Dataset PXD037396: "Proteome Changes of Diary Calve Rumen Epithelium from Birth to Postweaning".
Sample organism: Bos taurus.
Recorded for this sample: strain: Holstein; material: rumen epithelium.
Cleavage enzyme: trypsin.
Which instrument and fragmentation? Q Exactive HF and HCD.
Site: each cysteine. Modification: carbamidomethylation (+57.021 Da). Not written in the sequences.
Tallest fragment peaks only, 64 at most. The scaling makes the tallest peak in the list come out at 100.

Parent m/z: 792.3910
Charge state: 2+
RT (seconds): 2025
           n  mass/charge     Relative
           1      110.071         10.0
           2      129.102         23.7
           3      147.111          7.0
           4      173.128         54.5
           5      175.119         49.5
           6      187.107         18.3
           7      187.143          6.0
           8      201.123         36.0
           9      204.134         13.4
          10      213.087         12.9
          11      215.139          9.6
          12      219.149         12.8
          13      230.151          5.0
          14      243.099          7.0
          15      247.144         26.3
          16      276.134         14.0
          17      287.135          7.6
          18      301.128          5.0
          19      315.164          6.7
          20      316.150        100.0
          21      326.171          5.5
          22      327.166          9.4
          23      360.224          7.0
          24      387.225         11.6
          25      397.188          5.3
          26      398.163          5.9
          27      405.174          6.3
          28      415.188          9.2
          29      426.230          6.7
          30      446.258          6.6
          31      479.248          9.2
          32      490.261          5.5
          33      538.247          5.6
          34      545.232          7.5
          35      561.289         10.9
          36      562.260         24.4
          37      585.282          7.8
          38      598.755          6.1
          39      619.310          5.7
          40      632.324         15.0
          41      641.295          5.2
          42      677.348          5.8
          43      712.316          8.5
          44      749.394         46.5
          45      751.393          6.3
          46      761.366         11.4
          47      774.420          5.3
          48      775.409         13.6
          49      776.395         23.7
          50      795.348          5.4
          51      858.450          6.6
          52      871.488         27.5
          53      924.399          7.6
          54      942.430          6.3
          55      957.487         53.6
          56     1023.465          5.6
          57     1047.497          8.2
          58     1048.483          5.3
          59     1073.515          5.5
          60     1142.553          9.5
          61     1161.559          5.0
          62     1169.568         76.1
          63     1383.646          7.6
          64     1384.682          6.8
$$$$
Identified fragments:
y1+ 147.111
y5+ 561.289
y6+ 632.324
y7+ 761.366
y9+ 957.487
y9++ 479.248
y11+ 1169.568
y11++ 585.282
b2+ 201.123
b3+ 316.150
y1-H2O+ 129.102
a2+ 173.128
internal PD 213.087
internal PVE 326.171
internal PDPVE 538.247
Putative peptide: TVDVPDPVEAGEEVK (0.99)
PTMs: none
Formula: C68H110N16O27
Precursor error: -3.3 ppm
Explained intensity: 45%
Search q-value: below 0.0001
Organism: Bos taurus
Observed mass: 1582.767 Da